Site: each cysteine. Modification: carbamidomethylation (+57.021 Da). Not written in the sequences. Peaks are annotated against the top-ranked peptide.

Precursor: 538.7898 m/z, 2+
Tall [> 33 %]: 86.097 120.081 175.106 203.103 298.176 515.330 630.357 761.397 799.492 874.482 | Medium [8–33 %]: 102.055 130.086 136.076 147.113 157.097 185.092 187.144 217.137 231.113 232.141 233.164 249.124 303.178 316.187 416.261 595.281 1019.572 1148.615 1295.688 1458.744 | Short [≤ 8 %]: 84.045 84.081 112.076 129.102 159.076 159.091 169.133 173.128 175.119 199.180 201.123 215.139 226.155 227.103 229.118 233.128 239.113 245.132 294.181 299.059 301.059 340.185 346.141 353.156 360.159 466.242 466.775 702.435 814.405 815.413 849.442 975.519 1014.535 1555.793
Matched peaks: 175.119 (y1) | 232.141 (y2) | 303.178 (y3) | 416.261 (y4) | 515.330 (y5) | 630.357 (y6) | 761.397 (y7) | 874.482 (y8) | 203.103 (b2) | 316.187 (b3) | 185.092 (b2-H2O) | 298.176 (b3-H2O) | 175.106 (a2) | 187.144 (internal TL-CO) | 215.139 (internal TL) | 217.137 (internal LM-CO) | 245.132 (internal LM) | 346.141 (internal MDV) | 360.159 (internal LMD) | 86.097 (imm. L/I)
Best match: TTLMDVLAGR
How sure: almost certain, 99%
Modified residues: none
Molecular formula: C45H81N13O15S
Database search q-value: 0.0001
Precursor neutral mass: 1075.565 Da

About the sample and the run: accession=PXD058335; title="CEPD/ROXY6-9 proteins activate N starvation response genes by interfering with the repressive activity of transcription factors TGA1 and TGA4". The sample was obtained from Arabidopsis thaliana. The proteins had been digested by trypsin. Instrument | Q Exactive HF. Note that fragments of known charge are reported as if singly charged.